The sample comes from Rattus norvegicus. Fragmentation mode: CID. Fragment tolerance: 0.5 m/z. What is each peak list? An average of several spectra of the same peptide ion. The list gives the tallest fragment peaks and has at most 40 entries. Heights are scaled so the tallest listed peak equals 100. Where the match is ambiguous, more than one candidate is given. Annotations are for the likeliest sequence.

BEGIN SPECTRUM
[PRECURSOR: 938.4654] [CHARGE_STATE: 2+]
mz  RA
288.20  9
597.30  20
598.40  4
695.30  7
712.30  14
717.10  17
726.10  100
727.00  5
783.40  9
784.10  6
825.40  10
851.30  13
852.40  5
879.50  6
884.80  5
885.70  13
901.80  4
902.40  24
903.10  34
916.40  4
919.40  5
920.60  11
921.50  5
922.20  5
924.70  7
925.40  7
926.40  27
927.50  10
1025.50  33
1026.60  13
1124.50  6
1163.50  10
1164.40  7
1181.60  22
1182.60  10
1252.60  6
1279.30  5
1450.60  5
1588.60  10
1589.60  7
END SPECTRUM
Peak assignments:
288.20 y2 +LR
597.30 y5 +GHD
712.30 y6 +D
825.40 y7 +L
926.40 y8 +T
1025.50 y9 +V
1124.50 y10 +V
1181.60 y11 +G
1252.60 y12 +A
1450.60 y14 +PT
726.10 y14 2+
783.40 y15 2+ +D
851.30 b8
1588.60 b15
1163.50 y11-H2O
717.10 y14-H2O 2+
598.40 y5 M+1
852.40 b8 M+1
927.50 y8 M+1
1026.60 y9 M+1
1164.40 y11-H2O M+1
1182.60 y11 M+1
1589.60 b15 M+1
Interpretation: FYDPTAGVVTLDGHDLR
Confidence in the match: near certain, 99%
Modifications: none
Formula: C84H126N22O27
Theoretical neutral mass: 1874.9163 Da
Cleavages seen: 11 of 16